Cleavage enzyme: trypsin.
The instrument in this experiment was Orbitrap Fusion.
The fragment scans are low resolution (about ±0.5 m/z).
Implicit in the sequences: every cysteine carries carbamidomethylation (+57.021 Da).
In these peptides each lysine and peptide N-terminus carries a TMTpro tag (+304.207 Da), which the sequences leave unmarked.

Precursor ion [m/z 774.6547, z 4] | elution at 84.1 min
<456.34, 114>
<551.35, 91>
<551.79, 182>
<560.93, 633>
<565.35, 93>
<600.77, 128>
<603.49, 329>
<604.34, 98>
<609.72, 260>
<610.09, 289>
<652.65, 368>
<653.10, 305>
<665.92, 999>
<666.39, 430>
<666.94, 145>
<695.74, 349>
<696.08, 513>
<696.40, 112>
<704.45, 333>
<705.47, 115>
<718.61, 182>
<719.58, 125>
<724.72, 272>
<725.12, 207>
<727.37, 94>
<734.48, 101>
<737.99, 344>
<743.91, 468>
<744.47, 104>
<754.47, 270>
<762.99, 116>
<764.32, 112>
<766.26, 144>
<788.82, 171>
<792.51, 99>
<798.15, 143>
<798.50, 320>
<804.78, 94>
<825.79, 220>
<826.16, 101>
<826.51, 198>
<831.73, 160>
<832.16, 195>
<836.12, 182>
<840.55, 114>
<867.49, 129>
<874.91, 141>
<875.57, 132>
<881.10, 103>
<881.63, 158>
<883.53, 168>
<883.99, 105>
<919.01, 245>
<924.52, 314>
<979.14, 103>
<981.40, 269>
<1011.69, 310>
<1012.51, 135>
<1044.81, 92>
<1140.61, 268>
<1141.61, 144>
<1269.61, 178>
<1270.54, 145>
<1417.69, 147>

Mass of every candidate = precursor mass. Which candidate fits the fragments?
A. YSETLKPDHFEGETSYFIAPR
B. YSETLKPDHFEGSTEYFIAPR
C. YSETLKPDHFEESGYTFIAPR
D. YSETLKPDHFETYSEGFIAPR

C. Matched b and y fragment ions: 14 for A, 15 for B, 21 for C and 13 for D.

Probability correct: 99%
Peak identities: 456.34 -> y4+, 603.49 -> y5+, 604.34 -> y5+ iso1, 653.10 -> b11+++, 665.92 -> b6++, 696.08 -> b12+++, 704.45 -> y6+, 705.47 -> y6+ iso1, 743.91 -> b14+++, 798.50 -> b15+++, 840.55 -> b9++, 867.49 -> y7+, 883.53 -> y15++, 924.52 -> y8+, 1011.69 -> y9+, 1012.51 -> y9+ iso1, 1140.61 -> y10+, 1141.61 -> y10+ iso1, 1269.61 -> y11+, 1270.54 -> y11+ iso1